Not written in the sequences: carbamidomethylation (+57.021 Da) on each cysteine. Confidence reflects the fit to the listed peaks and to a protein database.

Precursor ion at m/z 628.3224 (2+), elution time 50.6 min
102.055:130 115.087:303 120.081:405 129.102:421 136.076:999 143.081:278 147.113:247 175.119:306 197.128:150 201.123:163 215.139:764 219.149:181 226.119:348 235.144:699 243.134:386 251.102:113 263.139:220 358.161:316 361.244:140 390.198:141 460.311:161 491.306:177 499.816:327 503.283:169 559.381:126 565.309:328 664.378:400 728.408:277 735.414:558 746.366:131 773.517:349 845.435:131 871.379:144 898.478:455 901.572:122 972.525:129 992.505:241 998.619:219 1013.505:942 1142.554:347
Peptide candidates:
* IEDYAVNYLR 90%
Modified residues: none
Formula: C57H86N14O18
Calculated mass: 1254.6245 Da
Share of listed intensity explained: 48%
Neutral mass: 1254.630 Da
Annotated peaks: 102.055 = immonium E, 136.076 = immonium Y, 175.119 = y1, 215.139 = a2, 243.134 = b2, 358.161 = b3, 565.309 = y4, 664.378 = y5, 735.414 = y6, 898.478 = y7, 1013.505 = y8, 1142.554 = y9

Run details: Proteolytic enzyme: trypsin. Spectrometer: Q Exactive.